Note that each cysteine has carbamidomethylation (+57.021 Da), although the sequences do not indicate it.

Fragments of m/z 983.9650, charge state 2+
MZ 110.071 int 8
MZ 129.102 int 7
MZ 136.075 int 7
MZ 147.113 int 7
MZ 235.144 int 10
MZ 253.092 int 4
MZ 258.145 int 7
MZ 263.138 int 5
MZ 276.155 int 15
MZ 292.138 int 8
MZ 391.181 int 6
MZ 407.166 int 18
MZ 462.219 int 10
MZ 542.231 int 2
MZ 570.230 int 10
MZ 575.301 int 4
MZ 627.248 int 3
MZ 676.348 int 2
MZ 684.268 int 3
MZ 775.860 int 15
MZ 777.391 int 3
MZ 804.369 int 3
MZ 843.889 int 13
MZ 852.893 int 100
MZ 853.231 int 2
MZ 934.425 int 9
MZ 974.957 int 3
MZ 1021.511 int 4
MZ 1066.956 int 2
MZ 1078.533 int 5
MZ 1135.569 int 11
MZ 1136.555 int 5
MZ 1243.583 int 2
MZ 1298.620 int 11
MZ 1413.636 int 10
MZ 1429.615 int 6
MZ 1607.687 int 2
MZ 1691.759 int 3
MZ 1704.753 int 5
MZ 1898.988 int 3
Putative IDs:
* VYPGHDYGGPFTTIADEK 0.99
Matched intensity: 92% | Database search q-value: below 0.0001 | Neutral mass: 1965.915 Da
Assignments:
MZ 110.071 int 8 ion imm. H
MZ 129.102 int 7 ion y1-H2O
MZ 136.075 int 7 ion imm. Y
MZ 147.113 int 7 ion y1
MZ 235.144 int 10 ion a2
MZ 253.092 int 4 ion internal HD
MZ 258.145 int 7 ion y2-H2O
MZ 263.138 int 5 ion b2
MZ 276.155 int 15 ion y2
MZ 292.138 int 8 ion internal PGH
MZ 391.181 int 6 ion y3
MZ 407.166 int 18 ion internal PGHD
MZ 462.219 int 10 ion y4
MZ 542.231 int 2 ion unknown
MZ 570.230 int 10 ion internal PGHDY
MZ 575.301 int 4 ion y5
MZ 627.248 int 3 ion internal PGHDYG
MZ 676.348 int 2 ion y6
MZ 684.268 int 3 ion unknown
MZ 775.860 int 15 ion y14++
MZ 777.391 int 3 ion y7
MZ 804.369 int 3 ion y15++
MZ 843.889 int 13 ion y16-H2O++
MZ 852.893 int 100 ion y16++
MZ 853.231 int 2 ion unknown
MZ 934.425 int 9 ion y17++
MZ 974.957 int 3 ion prec-H2O++
MZ 1021.511 int 4 ion y9
MZ 1066.956 int 2 ion unknown
MZ 1078.533 int 5 ion y10
MZ 1135.569 int 11 ion y11
MZ 1136.555 int 5 ion unknown
MZ 1243.583 int 2 ion unknown
MZ 1298.620 int 11 ion y12
MZ 1413.636 int 10 ion y13
MZ 1429.615 int 6 ion unknown
MZ 1607.687 int 2 ion unknown
MZ 1691.759 int 3 ion b16
MZ 1704.753 int 5 ion y16
MZ 1898.988 int 3 ion unknown

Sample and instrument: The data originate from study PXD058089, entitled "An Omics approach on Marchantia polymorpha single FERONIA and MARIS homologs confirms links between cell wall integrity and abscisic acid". Origin (species): Marchantia polymorpha. Sample details: run type: fraction series; material: thallus with rhizoids; pooled conditions: Tak-1, Tak-2, Mpfer-1, Mpmri-1; extract: strong cation exchange fractionation; fraction: SCX fraction 8. The proteins had been digested by trypsin. These are HCD spectra acquired on Q Exactive Plus.